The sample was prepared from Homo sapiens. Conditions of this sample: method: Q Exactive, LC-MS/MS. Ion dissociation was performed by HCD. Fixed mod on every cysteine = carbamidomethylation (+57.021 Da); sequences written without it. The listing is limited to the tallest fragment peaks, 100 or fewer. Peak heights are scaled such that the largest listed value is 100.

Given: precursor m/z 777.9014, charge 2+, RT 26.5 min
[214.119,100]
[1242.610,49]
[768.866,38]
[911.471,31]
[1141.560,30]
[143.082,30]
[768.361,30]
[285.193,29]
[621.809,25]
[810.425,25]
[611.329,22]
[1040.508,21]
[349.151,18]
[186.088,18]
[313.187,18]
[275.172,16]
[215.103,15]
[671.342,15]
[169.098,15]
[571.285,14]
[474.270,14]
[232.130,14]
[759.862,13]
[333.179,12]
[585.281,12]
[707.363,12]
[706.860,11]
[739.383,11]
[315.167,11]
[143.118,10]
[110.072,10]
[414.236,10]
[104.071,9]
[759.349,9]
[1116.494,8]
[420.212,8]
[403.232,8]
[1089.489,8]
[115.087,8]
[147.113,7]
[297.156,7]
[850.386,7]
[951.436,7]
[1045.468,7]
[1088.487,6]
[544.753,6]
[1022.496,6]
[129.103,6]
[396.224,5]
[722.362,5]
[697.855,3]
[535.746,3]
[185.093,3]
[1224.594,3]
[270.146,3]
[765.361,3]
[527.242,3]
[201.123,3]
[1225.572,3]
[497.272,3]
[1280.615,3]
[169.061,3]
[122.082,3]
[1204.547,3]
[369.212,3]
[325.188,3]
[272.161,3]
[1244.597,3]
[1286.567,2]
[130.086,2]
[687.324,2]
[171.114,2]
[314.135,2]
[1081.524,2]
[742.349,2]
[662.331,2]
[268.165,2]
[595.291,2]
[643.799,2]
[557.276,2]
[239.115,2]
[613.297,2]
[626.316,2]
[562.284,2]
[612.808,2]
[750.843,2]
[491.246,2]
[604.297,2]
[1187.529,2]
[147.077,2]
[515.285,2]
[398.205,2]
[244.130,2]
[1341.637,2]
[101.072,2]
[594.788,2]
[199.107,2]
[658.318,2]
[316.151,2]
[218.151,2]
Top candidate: AAAVTTETAQHAQGAK
Estimated probability: 99%
Other candidates: -
Elemental formula: C64H107N21O24
Monoisotopic mass: 1553.7798 Da
Precursor mass error: +5.4 ppm
Explained intensity: 65%
Measured neutral mass: 1553.788 Da
Residues whose order the peaks leave open: none
Ions assigned:
ion	m/z
imm Q	101.072
imm H	110.072
a2	115.087
y1-H2O	129.103
y1-NH3	130.086
b2	143.082
AV-CO internal	143.118
y1	147.113
AV internal	171.114
QG internal	186.088
y2-NH3	201.123
b3	214.119
y2	218.151
AVT internal	272.161
y3	275.172
a4	285.193
b4	313.187
b5-H2O	396.224
y4	403.232
b5	414.236
y5	474.270
b6-H2O	497.272
b6	515.285
y11-H2O++	562.284
y11++	571.285
y6	611.329
y12-H2O++	612.808
y12-NH3++	613.297
y12++	621.809
b7-H2O	626.316
y13-H2O++	662.331
y13++	671.342
y14-H2O++	697.855
y14++	706.860
y14++ iso1	707.363
y7-NH3	722.362
y7	739.383
y8	810.425
y9	911.471
y10-H2O	1022.496
y10	1040.508
b11	1081.524
y11	1141.560
y12-H2O	1224.594
y12-NH3	1225.572
y12	1242.610
b13	1280.615